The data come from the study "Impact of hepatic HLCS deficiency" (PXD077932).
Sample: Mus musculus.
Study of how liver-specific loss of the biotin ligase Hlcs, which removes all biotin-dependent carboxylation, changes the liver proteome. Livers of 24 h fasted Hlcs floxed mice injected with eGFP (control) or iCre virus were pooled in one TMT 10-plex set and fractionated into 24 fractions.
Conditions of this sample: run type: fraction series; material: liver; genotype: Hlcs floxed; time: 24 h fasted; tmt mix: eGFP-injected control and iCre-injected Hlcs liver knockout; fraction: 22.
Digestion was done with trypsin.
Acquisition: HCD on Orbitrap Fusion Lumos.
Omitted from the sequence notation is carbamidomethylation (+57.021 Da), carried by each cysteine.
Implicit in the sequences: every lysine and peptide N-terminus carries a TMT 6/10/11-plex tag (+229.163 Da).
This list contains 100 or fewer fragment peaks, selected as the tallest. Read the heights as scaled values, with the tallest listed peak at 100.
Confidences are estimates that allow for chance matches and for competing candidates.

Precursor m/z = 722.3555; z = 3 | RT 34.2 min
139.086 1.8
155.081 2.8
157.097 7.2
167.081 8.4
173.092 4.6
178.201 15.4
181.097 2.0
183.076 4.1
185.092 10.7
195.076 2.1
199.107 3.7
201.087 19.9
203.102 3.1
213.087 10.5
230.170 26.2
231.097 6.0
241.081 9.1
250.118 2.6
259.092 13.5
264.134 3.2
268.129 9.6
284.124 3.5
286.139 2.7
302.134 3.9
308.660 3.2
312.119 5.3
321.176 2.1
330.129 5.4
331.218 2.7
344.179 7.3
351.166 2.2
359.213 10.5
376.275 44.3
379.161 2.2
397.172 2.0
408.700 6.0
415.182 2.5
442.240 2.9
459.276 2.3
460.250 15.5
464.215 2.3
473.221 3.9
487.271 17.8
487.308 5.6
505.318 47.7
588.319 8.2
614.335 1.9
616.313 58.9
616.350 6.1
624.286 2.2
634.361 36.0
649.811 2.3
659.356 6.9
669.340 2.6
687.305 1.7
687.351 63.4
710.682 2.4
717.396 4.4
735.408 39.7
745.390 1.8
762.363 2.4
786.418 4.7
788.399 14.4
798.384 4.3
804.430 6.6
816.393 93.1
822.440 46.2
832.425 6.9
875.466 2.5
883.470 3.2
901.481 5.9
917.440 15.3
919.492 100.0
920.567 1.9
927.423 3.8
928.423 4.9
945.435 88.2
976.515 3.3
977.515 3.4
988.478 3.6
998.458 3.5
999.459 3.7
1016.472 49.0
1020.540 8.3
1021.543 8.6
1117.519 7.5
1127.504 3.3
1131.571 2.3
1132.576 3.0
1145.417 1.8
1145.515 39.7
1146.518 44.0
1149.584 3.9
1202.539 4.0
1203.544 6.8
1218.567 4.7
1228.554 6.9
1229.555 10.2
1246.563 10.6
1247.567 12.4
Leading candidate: EQEAEEAETPSTEEK (99%)
Modifications: only the fixed ones
Formula: C84[13C]8H147N19[15N]2O38
Calculated monoisotopic mass: 2164.0425 Da
Bonds covered: 14 of 14
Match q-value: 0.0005
Source protein: m7GpppX diphosphatase (Dcps, Q9DAR7)
Species: Mus musculus
What each peak is:
mz,ion
376.275,y1+ +K
505.318,y2+ +E
634.361,y3+ +E
735.408,y4+ +T
822.440,y5+ +S
919.492,y6+ +P
460.250,y6++
1020.540,y7+ +T
1149.584,y8+ +E
359.213,b1+ +E
487.271,b2+ +Q
616.313,b3+ +E
687.351,b4+ +A
816.393,b5+ +E
945.435,b6+ +E
1016.472,b7+ +A
1145.515,b8+ +E
1246.563,b9+ +T
487.308,y2-H2O+
616.350,y3-H2O+
717.396,y4-H2O+
804.430,y5-H2O+
901.481,y6-H2O+
1131.571,y8-H2O+
669.340,b4-H2O+
798.384,b5-H2O+
927.423,b6-H2O+
998.458,b7-H2O+
1127.504,b8-H2O+
1228.554,b9-H2O+
331.218,a1+
459.276,a2+
588.319,a3+
659.356,a4+
788.399,a5+
917.440,a6+
988.478,a7+
1117.519,a8+
1218.567,a9+
157.097,internal PS-CO
167.081,internal PS-H2O
173.092,internal EA-CO
181.097,internal TP-H2O
183.076,internal EA-H2O
185.092,internal PS
199.107,internal TP
201.087,internal EA
203.102,internal ET-CO
213.087,internal ET-H2O
231.097,internal ET
241.081,internal EE-H2O
259.092,internal EE
268.129,internal TPS-H2O
284.124,internal AET-H2O
286.139,internal TPS
302.134,internal AET
312.119,internal EAE-H2O
330.129,internal EAE
415.182,internal ETPS
230.170,intact tag
999.459,b7-H2O+ M+1
1021.543,y7+ M+1
1132.576,y8-H2O+ M+1
1146.518,b8+ M+1
1229.555,b9-H2O+ M+1
1247.567,b9+ M+1